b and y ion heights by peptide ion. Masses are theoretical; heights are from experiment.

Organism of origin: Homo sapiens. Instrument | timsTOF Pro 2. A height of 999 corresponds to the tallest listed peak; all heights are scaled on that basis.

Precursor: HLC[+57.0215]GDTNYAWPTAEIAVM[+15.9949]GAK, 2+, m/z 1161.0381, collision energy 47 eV
275.1714 704 y3
422.2068 693 y4
521.2752 738 y5
583.2293 778 b5
592.3123 340 y6
684.2770 999 b6
705.3964 465 y7
834.4390 545 y8
961.3832 522 b8
1032.4204 948 b9
1218.4996 636 b10

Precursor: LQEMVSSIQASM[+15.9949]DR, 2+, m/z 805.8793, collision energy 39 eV
242.1499 314 b2
371.1925 999 b3
502.2330 514 b4
524.2133 660 y4
595.2504 342 y5
601.3014 444 b5
688.3334 514 b6
723.3090 783 y6
775.3655 416 b7
836.3931 420 y7
888.4495 359 b8
923.4251 477 y8
1010.4572 200 y9
1016.5081 408 b9
1109.5255 269 y10
1240.5660 449 y11
1369.6086 163 y12

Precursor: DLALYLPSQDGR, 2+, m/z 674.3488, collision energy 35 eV
229.1183 382 b2
300.1554 847 b3
562.2580 539 y5
576.3028 542 b5
659.3107 999 y6
772.3948 433 y7
935.4581 507 y8

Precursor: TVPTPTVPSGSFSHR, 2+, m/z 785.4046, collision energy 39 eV
399.2238 629 b4
496.2766 779 b5
546.2783 487 y4
597.3243 999 b6
690.3318 400 y6
696.3926 492 b7
777.3638 448 y7
874.4166 590 y8
973.4850 268 y9
1171.5854 838 y11
1171.5994 341 b12
1369.6859 556 y13

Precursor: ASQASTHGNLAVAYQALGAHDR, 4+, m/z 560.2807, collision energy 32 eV
278.1353 620 y5++
287.1350 398 b3
290.1459 262 y2
427.2048 405 y3
434.2252 416 y8++
484.2332 223 b10++
498.2419 999 y4
551.2755 151 y10++
555.2634 461 y5
636.3282 501 y12++
668.3475 988 y6
739.3846 244 y7
749.8917 358 y14++
750.3655 344 b15++
854.3751 260 b9
867.4431 398 y8
967.4592 580 b10
1030.5065 183 y9
1038.4963 466 b11
1101.5436 175 y10
1200.6119 270 y11

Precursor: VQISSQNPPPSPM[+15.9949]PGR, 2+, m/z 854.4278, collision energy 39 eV
228.1343 482 b2
329.1932 698 y3
341.2183 540 b3
428.2504 408 b4
476.2286 411 y4
573.2814 419 y5
643.3409 529 b6
660.3134 341 y6
757.3661 537 y7
757.3839 525 b7
854.4189 560 y8
854.4366 999 b8
951.4717 964 y9
951.4894 478 b9
1065.5146 353 y10
1135.5742 235 b11
1193.5731 184 y11
1367.6372 501 y13

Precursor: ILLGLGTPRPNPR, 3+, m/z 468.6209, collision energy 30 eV
227.1754 458 b2
272.1717 444 y2
368.7143 501 y6++
447.7488 464 y8++
483.2674 381 y4
504.2909 94 y9++
532.8016 999 y10++
589.3436 629 y11++
645.8857 472 y12++